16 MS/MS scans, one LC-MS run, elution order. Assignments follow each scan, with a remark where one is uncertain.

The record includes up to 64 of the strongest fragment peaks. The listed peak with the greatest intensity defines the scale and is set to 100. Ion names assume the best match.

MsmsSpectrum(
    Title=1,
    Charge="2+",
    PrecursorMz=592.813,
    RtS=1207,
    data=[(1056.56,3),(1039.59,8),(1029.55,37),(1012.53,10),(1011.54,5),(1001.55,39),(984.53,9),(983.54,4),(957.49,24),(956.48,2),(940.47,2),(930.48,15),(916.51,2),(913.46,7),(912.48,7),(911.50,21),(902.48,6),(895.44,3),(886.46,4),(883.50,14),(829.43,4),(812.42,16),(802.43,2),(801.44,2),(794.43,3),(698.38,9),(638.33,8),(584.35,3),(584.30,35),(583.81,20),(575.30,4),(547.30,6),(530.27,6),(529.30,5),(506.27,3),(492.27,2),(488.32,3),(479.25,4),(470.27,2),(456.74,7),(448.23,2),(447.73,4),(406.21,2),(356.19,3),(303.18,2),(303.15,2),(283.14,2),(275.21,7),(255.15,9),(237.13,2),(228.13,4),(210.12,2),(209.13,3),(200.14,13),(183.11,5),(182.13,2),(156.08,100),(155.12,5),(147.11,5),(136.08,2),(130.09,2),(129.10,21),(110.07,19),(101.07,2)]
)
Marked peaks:
156.08	y1 +H
255.15	y2 +V
356.19	y3 +T
638.33	y6 +PGQ
794.43	y7 +R
957.49	y8 +Y
479.25	y8^2+
1056.56	y9 +V
228.13	b2 +QV
547.30	b4 +YR
829.43	b7 +PGQ
930.48	b8 +T
1029.55	b9 +V
237.13	y2-18
940.47	y8-17
210.12	b2-18
530.27	b4-17
406.21	b7-18^2+
913.46	b8-17
456.74	b8-18^2+
1011.54	b9-18
1012.53	b9-17
506.27	b9-18^2+
101.07	a1
200.14	a2
801.44	a7
902.48	a8
1001.55	a9
583.81	precursor-18^2+
584.30	precursor-17^2+
283.14	internal PGQ
110.07	Imm-H
136.08	Imm-Y
Peptide call: QVYRPGQTVH
Confidence: 99%
Monoisotopic mass: 1183.6098 Da
Peptide ends: one end was not made by the enzyme

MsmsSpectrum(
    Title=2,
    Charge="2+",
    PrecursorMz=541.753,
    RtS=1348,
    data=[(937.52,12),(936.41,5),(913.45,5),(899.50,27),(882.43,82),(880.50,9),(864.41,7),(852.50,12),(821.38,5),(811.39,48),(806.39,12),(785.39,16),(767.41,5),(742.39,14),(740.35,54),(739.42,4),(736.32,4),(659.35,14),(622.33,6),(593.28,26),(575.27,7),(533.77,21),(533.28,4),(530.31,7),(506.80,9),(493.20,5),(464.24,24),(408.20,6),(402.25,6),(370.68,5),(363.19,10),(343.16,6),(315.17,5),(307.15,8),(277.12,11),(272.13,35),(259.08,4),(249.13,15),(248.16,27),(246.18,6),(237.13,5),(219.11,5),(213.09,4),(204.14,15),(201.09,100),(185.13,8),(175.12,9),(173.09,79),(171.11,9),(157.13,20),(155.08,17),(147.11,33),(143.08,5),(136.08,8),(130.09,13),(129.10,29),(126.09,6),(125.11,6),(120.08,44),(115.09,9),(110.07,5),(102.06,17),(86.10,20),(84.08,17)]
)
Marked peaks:
147.11	y1 +K
248.16	y2 +T
363.19	y3 +D
464.24	y4 +T
593.28	y5 +E
740.35	y6 +F
370.68	y6^2+
811.39	y7 +A
882.43	y8 +A
201.09	b2 +AE
272.13	b3 +A
343.16	b4 +A
936.41	b9
129.10	y1-18
130.09	y1-17
575.27	y5-18
864.41	y8-18
173.09	a2
315.17	a4
115.09	internal AA-28
143.08	internal AA
219.11	internal AF
249.13	internal FE-28
277.12	internal FE
493.20	internal FETD
84.08	Imm-K-17
102.06	Imm-E
120.08	Imm-F
Peptide call: AEAAFETDTK
Confidence: 99%
Monoisotopic mass: 1081.4928 Da
Peptide ends: one end was not made by the enzyme

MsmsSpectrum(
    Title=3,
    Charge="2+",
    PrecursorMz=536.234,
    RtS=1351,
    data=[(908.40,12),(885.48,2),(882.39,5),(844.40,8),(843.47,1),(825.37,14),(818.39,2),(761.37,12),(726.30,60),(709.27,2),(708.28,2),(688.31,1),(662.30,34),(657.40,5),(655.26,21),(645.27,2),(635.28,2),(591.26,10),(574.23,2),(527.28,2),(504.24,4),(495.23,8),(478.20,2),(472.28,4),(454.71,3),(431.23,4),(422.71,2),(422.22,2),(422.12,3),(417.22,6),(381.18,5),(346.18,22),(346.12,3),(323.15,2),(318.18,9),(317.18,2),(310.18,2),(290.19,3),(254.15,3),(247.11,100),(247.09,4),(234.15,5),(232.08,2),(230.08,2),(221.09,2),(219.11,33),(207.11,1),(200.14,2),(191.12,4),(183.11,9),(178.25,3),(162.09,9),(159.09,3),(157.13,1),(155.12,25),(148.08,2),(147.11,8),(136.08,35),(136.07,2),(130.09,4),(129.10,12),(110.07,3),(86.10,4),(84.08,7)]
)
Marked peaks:
147.11	y1 +K
234.15	y2 +S
381.18	y3 +M[Oxidation]
495.23	y4 +N
655.26	y5 +C[Carbamidomethyl]
726.30	y6 +A
825.37	y7 +V
882.39	y8 +G
247.11	b2 +[Delta:H(2)C(2)]-YG
346.18	b3 +V
417.22	b4 +A
129.10	y1-18
130.09	y1-17
317.18	y3-64
431.23	y4-64
478.20	y4-17
591.26	y5-64
662.30	y6-64
708.28	y6-18
709.27	y6-17
761.37	y7-64
818.39	y8-64
162.09	a1
219.11	a2
318.18	a3
504.24	precursor-64^2+
232.08	internal AC[Carbamidomethyl]
346.12	internal AC[Carbamidomethyl]N
422.12	internal C[Carbamidomethyl]NM[Oxidation]
84.08	Imm-K-17
136.08	Imm-Y
Peptide call: [Delta:H(2)C(2)]-YGVAC[Carbamidomethyl]NM[Oxidation]SK
Confidence: 85%
Monoisotopic mass: 1070.4525 Da

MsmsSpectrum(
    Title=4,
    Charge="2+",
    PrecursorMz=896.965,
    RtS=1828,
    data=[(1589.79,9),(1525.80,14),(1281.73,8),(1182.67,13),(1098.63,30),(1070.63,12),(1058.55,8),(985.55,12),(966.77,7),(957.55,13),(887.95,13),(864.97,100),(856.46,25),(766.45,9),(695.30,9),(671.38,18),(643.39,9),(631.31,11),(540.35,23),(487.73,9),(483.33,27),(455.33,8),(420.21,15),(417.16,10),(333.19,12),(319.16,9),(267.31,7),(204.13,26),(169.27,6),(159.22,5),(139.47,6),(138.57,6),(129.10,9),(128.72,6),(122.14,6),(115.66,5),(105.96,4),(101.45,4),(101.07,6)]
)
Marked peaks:
204.13	y2 +GK
319.16	y3 +N[Deamidated]
420.21	y4 +T
695.30	y6 +M[Oxidation]Q
671.38	b6
985.55	b10
1098.63	b11 +L
1589.79	b15
129.10	y1-18
631.31	y6-64
1058.55	y11-64
1525.80	b15-64
643.39	a6
957.55	a10
1070.63	a11
864.97	precursor-64^2+
887.95	precursor-18^2+
101.07	Imm-Q
Peptide call: RNTLSVSGGLLM[Oxidation]QTN[Deamidated]GK
Confidence: 90%
Monoisotopic mass: 1791.9149 Da

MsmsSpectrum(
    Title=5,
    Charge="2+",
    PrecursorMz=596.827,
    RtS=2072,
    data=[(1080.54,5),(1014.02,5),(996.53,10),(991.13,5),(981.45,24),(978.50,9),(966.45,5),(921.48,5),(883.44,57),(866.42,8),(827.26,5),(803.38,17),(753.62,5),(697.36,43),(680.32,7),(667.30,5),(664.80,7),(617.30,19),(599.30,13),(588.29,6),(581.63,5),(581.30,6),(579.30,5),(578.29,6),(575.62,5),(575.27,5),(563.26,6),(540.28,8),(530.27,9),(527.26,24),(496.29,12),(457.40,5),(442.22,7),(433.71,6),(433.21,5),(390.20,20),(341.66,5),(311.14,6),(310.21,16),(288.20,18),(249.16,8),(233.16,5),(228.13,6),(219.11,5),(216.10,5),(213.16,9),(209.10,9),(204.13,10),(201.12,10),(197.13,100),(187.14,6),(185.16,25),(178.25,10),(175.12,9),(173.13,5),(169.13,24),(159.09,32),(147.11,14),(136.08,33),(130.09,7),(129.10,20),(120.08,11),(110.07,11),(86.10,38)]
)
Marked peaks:
147.11	y1 +K
204.13	y2 +G
390.20	y4 +GE
527.26	y5 +H
697.36	y7 +VA
883.44	y8 +W
442.22	y8^2+
996.53	y9 +I
197.13	b2 +[Delta:H(2)C(2)]-LG
310.21	b3 +I
496.29	b4 +W
129.10	y1-18
130.09	y1-17
866.42	y8-17
433.71	y8-17^2+
169.13	a2
209.10	internal AH
86.10	Imm-L/I
110.07	Imm-H
159.09	Imm-W
Peptide call: [Delta:H(2)C(2)]-LGIWVAHGEGK
Confidence: 80%

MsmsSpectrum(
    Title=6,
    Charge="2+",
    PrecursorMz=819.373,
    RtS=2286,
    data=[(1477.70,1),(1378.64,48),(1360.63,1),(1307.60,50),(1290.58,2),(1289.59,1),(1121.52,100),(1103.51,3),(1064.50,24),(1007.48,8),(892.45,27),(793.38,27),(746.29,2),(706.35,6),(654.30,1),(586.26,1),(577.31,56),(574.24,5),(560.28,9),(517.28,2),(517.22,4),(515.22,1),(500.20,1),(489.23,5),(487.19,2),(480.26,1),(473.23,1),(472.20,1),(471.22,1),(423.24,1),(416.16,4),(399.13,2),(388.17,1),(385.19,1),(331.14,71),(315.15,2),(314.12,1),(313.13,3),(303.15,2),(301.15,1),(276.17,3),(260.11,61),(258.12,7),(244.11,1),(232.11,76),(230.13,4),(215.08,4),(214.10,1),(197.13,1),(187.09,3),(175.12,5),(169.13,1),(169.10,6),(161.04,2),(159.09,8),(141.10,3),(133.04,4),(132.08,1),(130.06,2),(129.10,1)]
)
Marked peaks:
175.12	y1 +R
276.17	y2 +T
423.24	y3 +F
480.26	y4 +G
577.31	y5 +P
706.35	y6 +E
793.38	y7 +S
892.45	y8 +V
1007.48	y9 +D
1064.50	y10 +G
1121.52	y11 +G
1307.60	y12 +W
654.30	y12^2+
1378.64	y13 +A
1477.70	y14 +V
260.11	b2 +C[Carbamidomethyl]V
331.14	b3 +A
517.22	b4 +W
574.24	b5 +G
746.29	b7 +GD
560.28	y5-17
1103.51	y11-18
1289.59	y12-18
1290.58	y12-17
1360.63	y13-18
313.13	b3-18
133.04	a1
232.11	a2
303.15	a3
489.23	a4
230.13	internal AW-28
244.11	internal WG
258.12	internal AW
315.15	internal AWG
416.16	internal WGGD
159.09	Imm-W
Peptide call: C[Carbamidomethyl]VAWGGDVSEPGFTR
Confidence: 99%
Monoisotopic mass: 1636.7304 Da
Peptide ends: one end was not made by the enzyme

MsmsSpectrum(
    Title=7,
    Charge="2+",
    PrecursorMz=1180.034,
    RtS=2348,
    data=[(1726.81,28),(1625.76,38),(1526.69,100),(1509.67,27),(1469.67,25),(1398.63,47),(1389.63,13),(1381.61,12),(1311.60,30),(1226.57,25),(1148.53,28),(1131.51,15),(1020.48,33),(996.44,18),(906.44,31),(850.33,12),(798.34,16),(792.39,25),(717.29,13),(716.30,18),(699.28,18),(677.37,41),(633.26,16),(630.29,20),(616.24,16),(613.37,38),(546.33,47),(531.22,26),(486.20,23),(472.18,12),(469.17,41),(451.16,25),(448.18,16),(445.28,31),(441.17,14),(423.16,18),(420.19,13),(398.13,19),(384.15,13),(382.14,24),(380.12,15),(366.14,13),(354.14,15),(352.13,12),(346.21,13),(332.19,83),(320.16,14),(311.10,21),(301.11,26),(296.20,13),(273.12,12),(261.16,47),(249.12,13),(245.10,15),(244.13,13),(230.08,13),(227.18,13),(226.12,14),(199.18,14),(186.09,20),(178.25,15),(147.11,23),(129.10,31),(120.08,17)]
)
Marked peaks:
147.11	y1 +K
261.16	y2 +N
332.19	y3 +A
445.28	y4 +I
546.33	y5 +T
677.37	y6 +M
792.39	y7 +D
906.44	y8 +N
1020.48	y9 +N
1148.53	y10 +Q
1311.60	y11 +Y
1398.63	y12 +S
1469.67	y13 +A
1526.69	y14 +G
1625.76	y15 +V
1726.81	y16 +T
186.09	b2 +NA
301.11	b3 +N[Deamidated]
486.20	b6 +GGA
633.26	b7 +F
129.10	y1-18
244.13	y2-17
1131.51	y10-17
1381.61	y12-17
1509.67	y14-17
398.13	b5-17
469.17	b6-17
616.24	b7-17
716.30	b8-18
717.29	b8-17
273.12	a3
230.08	internal ND
249.12	internal FT
320.16	internal AFT
472.18	internal QNND
120.08	Imm-F
Peptide call: NAN[Deamidated]GGAFTVGASYQNNDMTIANK
Confidence: 99%
Monoisotopic mass: 2358.0546 Da

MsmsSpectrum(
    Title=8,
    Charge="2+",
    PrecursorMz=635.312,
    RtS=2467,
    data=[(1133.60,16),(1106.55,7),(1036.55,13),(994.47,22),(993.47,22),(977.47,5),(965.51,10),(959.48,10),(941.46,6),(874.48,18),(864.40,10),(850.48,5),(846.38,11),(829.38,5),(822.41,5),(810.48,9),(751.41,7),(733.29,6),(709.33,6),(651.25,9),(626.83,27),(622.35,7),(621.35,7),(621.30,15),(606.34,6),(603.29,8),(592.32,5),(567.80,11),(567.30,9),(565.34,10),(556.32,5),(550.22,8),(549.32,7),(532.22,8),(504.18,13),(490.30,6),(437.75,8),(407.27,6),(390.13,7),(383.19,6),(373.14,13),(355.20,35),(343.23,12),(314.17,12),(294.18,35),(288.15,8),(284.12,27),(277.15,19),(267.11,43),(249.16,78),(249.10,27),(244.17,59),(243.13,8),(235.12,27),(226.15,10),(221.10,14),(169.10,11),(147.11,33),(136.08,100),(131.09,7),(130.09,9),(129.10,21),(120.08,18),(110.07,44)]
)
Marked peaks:
147.11	y1 +K
244.17	y2 +P
343.23	y3 +V
490.30	y4 +F
621.35	y5 +M
993.47	y8 +NDE[Methyl]
1106.55	y9 +L
277.15	b2 +YL
129.10	y1-18
130.09	y1-17
226.15	y2-18
249.16	a2
373.14	internal NDE[Methyl]
390.13	internal DE[Methyl]M
504.18	internal NDE[Methyl]M
120.08	Imm-F
136.08	Imm-Y
994.47	y8 isotope
Peptide call: YLNDE[Methyl]MFVPK
Confidence: 70%
Could also be: YLND[Methyl]EMFVPK [20%]
Localization is not certain.

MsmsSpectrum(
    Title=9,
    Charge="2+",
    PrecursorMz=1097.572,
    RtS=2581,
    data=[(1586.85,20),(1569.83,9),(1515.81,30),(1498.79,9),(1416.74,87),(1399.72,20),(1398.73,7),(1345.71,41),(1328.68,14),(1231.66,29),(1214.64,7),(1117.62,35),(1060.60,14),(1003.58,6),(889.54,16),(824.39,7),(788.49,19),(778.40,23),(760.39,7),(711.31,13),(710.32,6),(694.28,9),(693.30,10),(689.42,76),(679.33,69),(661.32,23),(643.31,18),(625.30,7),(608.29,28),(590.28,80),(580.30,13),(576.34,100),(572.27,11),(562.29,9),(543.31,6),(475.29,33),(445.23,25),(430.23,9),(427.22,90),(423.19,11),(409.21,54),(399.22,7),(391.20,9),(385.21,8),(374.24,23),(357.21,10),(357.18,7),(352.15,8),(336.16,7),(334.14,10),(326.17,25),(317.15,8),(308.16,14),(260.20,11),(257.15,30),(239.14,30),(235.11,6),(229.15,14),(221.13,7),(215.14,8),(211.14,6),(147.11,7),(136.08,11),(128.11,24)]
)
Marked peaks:
147.11	y1 +K
260.20	y2 +L
374.24	y3 +N
475.29	y4 +T
576.34	y5 +T
689.42	y6 +I
788.49	y7 +V
889.54	y8 +T
1003.58	y9 +N
1060.60	y10 +G
1117.62	y11 +G
1231.66	y12 +N
1345.71	y13 +N
1416.74	y14 +A
1515.81	y15 +V
1586.85	y16 +A
257.15	b2 +[Acetyl]-LT
445.23	b4 +ST
608.29	b5 +Y
679.33	b6 +A
778.40	b7 +V
357.21	y3-17
1214.64	y12-17
1328.68	y13-17
1398.73	y14-18
1399.72	y14-17
1498.79	y15-17
1569.83	y16-17
239.14	b2-18
326.17	b3-18
427.22	b4-18
590.28	b5-18
661.32	b6-18
760.39	b7-18
128.11	a1
229.15	a2
580.30	a5
215.14	internal IT
235.11	internal YA
317.15	internal TTN
334.14	internal STY-18
336.16	internal TYA
352.15	internal STY
423.19	internal STYA
430.23	internal ITTN
136.08	Imm-Y
Peptide call: [Acetyl]-LTSTYAVANNGGNTVITTNLK
Confidence: 85%
Monoisotopic mass: 2193.1277 Da

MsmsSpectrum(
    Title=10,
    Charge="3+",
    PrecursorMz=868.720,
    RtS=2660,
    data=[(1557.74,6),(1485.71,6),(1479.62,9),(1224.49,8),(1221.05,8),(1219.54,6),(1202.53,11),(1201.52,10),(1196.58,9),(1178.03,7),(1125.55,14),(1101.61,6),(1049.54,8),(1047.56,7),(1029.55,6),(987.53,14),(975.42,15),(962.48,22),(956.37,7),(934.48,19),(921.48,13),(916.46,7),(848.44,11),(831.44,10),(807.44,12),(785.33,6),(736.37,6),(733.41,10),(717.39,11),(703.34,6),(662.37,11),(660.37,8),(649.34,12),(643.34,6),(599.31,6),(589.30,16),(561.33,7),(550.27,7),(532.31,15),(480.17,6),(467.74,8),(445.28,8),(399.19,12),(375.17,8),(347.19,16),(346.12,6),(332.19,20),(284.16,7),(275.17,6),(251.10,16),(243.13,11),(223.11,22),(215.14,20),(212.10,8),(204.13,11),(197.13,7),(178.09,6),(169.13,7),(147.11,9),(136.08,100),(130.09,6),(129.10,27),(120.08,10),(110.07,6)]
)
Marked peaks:
147.11	y1 +K
347.19	y3 +AE
561.33	y5 +TI
662.37	y6 +T
733.41	y7 +A
848.44	y8 +D
962.48	y9 +N
1125.55	y10 +Y
1196.58	y11 +A
1221.05	y23^2+
251.10	b2 +YS
1479.62	b14
129.10	y1-18
130.09	y1-17
223.11	a2
110.07	Imm-H
120.08	Imm-F
136.08	Imm-Y
Peptide call: YSSD[Dehydrated]PSEYHAFAAAYNDATTIAEK
Confidence: 45%
Could also be: YSS[Dehydrated]DPSEYHAFAAAYNDATTIAEK [15%]; YSSDPS[Dehydrated]EYHAFAAAYNDATTIAEK [15%]; YSSDPSE[Dehydrated]YHAFAAAYNDATTIAEK [10%]
Localization is not certain.

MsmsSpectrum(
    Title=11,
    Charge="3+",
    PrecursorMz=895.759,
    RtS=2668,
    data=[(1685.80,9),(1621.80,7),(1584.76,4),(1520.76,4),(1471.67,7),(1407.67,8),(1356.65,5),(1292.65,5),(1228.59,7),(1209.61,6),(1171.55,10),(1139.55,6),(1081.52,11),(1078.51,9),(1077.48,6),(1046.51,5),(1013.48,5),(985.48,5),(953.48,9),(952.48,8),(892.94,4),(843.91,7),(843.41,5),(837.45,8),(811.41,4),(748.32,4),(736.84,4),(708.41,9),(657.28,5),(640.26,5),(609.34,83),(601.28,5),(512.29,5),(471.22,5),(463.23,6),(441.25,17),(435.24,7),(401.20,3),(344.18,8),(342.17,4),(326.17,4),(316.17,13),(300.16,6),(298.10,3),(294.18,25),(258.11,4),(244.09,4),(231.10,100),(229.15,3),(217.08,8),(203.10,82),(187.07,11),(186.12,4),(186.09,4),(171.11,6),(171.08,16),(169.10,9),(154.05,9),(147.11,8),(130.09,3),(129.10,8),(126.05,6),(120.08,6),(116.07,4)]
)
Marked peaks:
147.11	y1 +K
294.18	y2 +F
441.25	y3 +F
512.29	y4 +A
609.34	y5 +P
708.41	y6 +V
837.45	y7 +E
952.48	y8 +D
1081.52	y9 +E
1209.61	y10 +K
244.09	b2 +NE
129.10	y1-18
130.09	y1-17
1077.48	b20-17^2+
258.11	internal GEA
300.16	internal ELG
316.17	internal PAF
326.17	internal EVP
463.23	internal PAFF
120.08	Imm-F
953.48	y8 isotope
Peptide call: NELGEGEANVTLDMKEDEVPAFFK with an M+3 precursor
Confidence: 65%
Could also be: NELGEGEAN[Deamidated]VTLDMKEDEVPAFFK with an M+2 precursor [25%]
Either deamidation, or the instrument picked a heavier isotope.

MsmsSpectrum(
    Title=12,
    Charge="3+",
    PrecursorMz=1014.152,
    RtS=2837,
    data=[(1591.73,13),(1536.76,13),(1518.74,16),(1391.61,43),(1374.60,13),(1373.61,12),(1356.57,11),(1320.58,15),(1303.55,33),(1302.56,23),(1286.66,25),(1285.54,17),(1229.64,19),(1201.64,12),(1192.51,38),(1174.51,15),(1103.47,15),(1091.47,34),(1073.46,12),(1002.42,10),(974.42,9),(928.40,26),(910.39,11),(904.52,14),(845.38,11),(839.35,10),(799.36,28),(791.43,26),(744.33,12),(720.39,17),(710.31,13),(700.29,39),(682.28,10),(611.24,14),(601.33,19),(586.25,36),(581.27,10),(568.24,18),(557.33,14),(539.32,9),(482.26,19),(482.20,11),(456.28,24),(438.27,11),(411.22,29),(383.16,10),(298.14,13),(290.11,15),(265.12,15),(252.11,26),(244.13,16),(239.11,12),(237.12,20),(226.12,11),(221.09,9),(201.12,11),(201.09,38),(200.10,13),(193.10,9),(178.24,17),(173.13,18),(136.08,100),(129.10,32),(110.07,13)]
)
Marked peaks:
586.25	y5
700.29	y6 +N
799.36	y7 +V
928.40	y8 +E
1091.47	y9 +Y
1192.51	y10 +T
1320.58	y11 +Q
1391.61	y12 +A
1591.73	y14 +SI
456.28	b4
557.33	b5 +T
720.39	b6 +Y
791.43	b7 +A
904.52	b8 +L
1229.64	b11 +D[Dehydrated]EV
1286.66	b12 +G
1536.76	b14 +YS
201.09	y2-18
568.24	y5-18
682.28	y6-18
910.39	y8-18
1073.46	y9-18
1174.51	y10-18
1302.56	y11-18
1303.55	y11-17
1373.61	y12-18
744.33	y13-17^2+
438.27	b4-18
539.32	b5-18
1518.74	b14-18
1201.64	a11
173.13	internal SI-28
193.10	internal GY-28
200.10	internal AQ
201.12	internal SI
221.09	internal GY
237.12	internal TY-28
239.11	internal HT
244.13	internal DK
252.11	internal NH
265.12	internal TY
383.16	internal D[Dehydrated]EVG
482.20	internal NHTE
110.07	Imm-H
136.08	Imm-Y
Peptide call: VDKLTYALD[Dehydrated]EVGYSIAQTYEVNHTEEA
Confidence: 70%
Could also be: VDKLTYALDE[Dehydrated]VGYSIAQTYEVNHTEEA [20%]
Localization is not certain.

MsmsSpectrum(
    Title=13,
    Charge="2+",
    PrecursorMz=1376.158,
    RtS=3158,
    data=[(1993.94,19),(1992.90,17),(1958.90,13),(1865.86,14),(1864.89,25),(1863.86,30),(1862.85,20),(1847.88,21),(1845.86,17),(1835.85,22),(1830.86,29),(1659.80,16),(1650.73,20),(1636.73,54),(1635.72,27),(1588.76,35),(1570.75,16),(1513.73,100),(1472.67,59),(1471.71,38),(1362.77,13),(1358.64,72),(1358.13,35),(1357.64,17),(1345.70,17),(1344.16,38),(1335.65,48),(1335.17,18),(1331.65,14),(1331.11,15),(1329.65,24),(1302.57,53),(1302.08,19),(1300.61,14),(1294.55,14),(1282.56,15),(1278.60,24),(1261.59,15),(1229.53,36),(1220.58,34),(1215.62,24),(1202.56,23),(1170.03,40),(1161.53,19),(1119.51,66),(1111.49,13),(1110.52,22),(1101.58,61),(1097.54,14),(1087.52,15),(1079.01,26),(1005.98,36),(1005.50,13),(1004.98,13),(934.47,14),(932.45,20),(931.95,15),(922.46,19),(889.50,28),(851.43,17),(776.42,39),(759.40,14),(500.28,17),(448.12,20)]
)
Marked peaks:
776.42	y8
889.50	y9 +I
1101.58	y11 +PD
1215.62	y12 +N
1329.65	y13 +N
1588.76	y15 +GW[Oxidation]
1659.80	y16 +A
1830.86	y18 +GN
1119.51	y21^2+ +PYM[Oxidation]
1170.03	y22^2+ +T
1220.58	b11
1650.73	b14 +W[Oxidation]NN
759.40	y8-17
1513.73	y14-18
1570.75	y15-18
1110.52	y21-18^2+
1161.53	y22-17^2+
1202.56	b11-18
1344.16	precursor-64^2+
Peptide call: WLLTPYM[Oxidation]GNAGW[Oxidation]NNPDISLVDASGK
Confidence: 40%

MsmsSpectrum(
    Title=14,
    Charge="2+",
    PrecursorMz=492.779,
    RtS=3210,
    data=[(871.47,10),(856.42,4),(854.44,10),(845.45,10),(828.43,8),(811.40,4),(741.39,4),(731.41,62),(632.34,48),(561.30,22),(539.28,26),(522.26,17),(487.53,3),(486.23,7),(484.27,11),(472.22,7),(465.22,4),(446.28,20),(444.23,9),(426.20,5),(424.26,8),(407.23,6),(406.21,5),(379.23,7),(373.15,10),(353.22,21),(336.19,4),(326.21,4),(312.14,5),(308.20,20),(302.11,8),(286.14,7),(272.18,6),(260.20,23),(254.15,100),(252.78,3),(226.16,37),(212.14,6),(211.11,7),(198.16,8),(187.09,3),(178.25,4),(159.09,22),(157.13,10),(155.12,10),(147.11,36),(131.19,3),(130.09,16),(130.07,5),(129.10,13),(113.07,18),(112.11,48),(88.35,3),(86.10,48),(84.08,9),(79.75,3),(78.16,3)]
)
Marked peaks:
147.11	y1 +K
260.20	y2 +L
446.28	y3 +W
561.30	y4 +D
632.34	y5 +A
731.41	y6 +V
845.45	y7 +N
254.15	b2 +[Delta:H(2)C(2)]-IN
353.22	b3 +V
424.26	b4 +A
539.28	b5 +D
129.10	y1-18
130.09	y1-17
828.43	y7-17
336.19	b3-17
407.23	b4-17
522.26	b5-17
112.11	a1
226.16	a2
484.27	precursor-17^2+
286.14	internal VAD
302.11	internal DW
373.15	internal ADW
472.22	internal VADW
486.23	internal ADWL
84.08	Imm-K-17
86.10	Imm-L/I
159.09	Imm-W
Peptide call: [Delta:H(2)C(2)]-INVADWLK
Confidence: 85%
Monoisotopic mass: 983.5440 Da

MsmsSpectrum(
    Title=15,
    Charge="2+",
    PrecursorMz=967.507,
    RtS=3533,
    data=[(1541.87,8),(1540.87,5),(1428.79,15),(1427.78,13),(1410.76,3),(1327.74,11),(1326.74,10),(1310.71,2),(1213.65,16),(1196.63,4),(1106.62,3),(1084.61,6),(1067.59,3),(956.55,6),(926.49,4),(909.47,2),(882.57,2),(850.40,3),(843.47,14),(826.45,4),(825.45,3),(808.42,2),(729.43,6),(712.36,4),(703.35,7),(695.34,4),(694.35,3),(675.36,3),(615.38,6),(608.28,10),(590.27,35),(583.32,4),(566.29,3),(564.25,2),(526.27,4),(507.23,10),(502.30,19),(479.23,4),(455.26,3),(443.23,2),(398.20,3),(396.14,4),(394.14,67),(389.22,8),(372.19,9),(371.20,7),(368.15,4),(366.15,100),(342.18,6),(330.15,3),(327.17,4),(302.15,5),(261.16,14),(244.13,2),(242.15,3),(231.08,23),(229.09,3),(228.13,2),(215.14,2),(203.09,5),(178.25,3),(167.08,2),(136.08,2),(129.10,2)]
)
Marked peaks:
261.16	y2 +NK
389.22	y3 +Q
502.30	y4 +L
615.38	y5 +I
729.43	y6 +N
843.47	y7 +N
956.55	y8 +I
1084.61	y9 +Q
1213.65	y10 +E
1326.74	y11 +I
1427.78	y12 +T
1540.87	y13 +L
231.08	b2 +[Acetyl]-MG
394.14	b3 +Y
507.23	b4 +L
608.28	b5 +T
850.40	b7 +IE
129.10	y1-18
244.13	y2-17
371.20	y3-18
372.19	y3-17
826.45	y7-17
1067.59	y9-17
1196.63	y10-17
1410.76	y12-17
590.27	b5-18
703.35	b6-18
203.09	a2
366.15	a3
479.23	a4
215.14	internal LT
228.13	internal IN
229.09	internal NN
242.15	internal QI
342.18	internal INN
455.26	internal INNI
136.08	Imm-Y
1327.74	y11 isotope
1428.79	y12 isotope
1541.87	y13 isotope
Peptide call: [Acetyl]-MGYLTIEQINNILQNK
Confidence: 85%
Monoisotopic mass: 1932.9979 Da

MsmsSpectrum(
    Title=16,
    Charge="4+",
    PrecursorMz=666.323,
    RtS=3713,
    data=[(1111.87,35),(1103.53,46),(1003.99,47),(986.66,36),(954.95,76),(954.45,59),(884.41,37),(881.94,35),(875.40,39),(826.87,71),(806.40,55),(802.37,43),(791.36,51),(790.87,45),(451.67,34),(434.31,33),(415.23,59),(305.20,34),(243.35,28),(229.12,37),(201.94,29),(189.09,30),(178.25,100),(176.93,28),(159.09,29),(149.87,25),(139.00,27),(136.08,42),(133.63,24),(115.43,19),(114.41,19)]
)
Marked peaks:
415.23	y4
806.40	y7 +DLY
791.36	y13^2+
826.87	y14^2+ +A
954.45	y17^2+ +AAI
1003.99	y18^2+ +V
229.12	b2 +LD
136.08	Imm-Y
954.95	y17^2+ isotope
Peptide call: LDQTPTVAAIAAFQDYLDLYPNGK plus a calcium ion in place of two protons (+37.947 Da), site not determined
Confidence: 40%

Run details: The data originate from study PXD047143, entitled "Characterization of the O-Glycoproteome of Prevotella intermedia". Source organism: Prevotella intermedia ATCC 25611 = DSM 20706. Experimental condition: strain: ATCC 25611. Digestion of the proteins employed trypsin. Data acquired on Orbitrap Fusion Lumos.